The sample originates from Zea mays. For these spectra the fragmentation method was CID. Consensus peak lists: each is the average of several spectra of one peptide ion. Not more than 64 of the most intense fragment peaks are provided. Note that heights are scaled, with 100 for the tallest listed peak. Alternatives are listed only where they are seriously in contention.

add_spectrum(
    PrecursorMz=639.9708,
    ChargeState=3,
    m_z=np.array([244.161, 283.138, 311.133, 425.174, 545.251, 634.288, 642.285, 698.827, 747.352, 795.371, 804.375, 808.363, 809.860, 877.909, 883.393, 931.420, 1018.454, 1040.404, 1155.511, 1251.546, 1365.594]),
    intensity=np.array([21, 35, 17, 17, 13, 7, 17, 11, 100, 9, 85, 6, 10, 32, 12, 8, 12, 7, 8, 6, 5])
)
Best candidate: YFNPIGAHSSGEIGEDPK
Estimated probability: 99%
Chemical formula: C85H124N22O29
Explained intensity: 92%
Interpreted peaks:
y2: 244.161
a2: 283.138
b2: 311.133
b3: 425.174
y5: 545.251
precursor-NH3+++: 634.288
y13++: 642.285
y14++: 698.827
y15++: 747.352
y16-H2O++: 795.371
y16++: 804.375
y17++: 877.909
b8-NH3: 883.393
y9: 931.420
y10: 1018.454
y11: 1155.511